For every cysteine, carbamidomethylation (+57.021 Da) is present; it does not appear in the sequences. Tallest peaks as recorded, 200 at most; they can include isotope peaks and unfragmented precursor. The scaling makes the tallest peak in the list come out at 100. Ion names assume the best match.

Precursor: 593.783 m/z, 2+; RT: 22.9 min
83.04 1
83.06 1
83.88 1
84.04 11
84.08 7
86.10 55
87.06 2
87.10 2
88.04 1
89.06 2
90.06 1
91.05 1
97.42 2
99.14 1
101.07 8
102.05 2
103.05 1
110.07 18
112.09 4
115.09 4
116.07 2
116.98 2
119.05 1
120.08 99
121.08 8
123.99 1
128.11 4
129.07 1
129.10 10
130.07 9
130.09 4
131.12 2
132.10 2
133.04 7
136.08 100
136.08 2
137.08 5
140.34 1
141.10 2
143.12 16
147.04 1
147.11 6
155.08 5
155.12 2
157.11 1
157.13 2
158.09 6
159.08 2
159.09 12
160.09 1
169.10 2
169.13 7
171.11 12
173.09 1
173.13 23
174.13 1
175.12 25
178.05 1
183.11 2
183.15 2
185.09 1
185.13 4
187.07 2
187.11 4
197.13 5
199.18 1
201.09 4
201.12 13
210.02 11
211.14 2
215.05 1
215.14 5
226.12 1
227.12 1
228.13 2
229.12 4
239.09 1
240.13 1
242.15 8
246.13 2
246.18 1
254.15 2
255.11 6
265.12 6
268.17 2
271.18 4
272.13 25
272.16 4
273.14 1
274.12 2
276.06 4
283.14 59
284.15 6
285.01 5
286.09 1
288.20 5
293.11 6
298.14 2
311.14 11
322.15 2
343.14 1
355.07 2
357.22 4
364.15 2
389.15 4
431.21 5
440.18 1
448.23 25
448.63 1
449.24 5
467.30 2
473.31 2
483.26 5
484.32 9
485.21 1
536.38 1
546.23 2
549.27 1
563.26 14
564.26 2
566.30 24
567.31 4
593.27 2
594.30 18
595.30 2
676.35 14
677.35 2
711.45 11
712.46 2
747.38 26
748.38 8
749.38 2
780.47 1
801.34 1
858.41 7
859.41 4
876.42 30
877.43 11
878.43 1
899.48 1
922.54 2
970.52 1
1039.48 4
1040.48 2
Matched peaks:
ion	m/z
y1 +R	175.12
y2 +L	288.20
y3 +C	448.23
y4 +D	563.26
y5 +L	676.35
y6 +A	747.38
y7 +E	876.42
y8 +Y	1039.48
b2 +FY	311.14
b3 +E	440.18
y1-H2O	157.11
y1-NH3	158.09
y2-NH3	271.18
y3-NH3	431.21
y4-NH3	546.23
y7-H2O	858.41
a2	283.14
int. AL-CO	157.13
int. EA-CO	173.09
int. AL	185.13
int. EA	201.09
int. LD-CO	201.12
int. LD	229.12
int. CL-CO	246.13
int. YE-CO	265.12
int. CL	274.12
int. DC	276.06
int. YE	293.11
int. YEA	364.15
int. LDC	389.15
immonium E-H2O	84.04
immonium L/I	86.10
immonium D	88.04
immonium E	102.05
immonium R-NH3	112.09
immonium F	120.08
immonium C(cam)	133.04
immonium Y	136.08
immonium L/I M+1	87.10
immonium F M+1	121.08
immonium Y M+1	137.08
a2 M+1	284.15
y3 M+1	449.24
y4 M+1	564.26
y5 M+1	677.35
y6 M+1	748.38
y6 M+2	749.38
y7-H2O M+1	859.41
y7 M+1	877.43
y7 M+2	878.43
y8 M+1	1040.48
Best hit: FYEALDCLR
Confidence: almost certain
Lower-ranked matches: nothing close
PTMs: only the fixed ones
Chemical formula: C53H79N13O16S
Calculated mass: 1185.5488 Da
Intensity explained: 62%
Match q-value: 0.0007
Organism: Homo sapiens
Precursor neutral mass: 1185.551 Da
Order not shown by the fragments: none

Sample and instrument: Material from Homo sapiens was analysed. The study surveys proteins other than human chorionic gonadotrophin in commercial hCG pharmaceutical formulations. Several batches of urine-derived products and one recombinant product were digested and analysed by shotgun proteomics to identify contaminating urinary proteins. Digestion enzyme: trypsin. Spectra were recorded on Q Exactive using HCD fragmentation.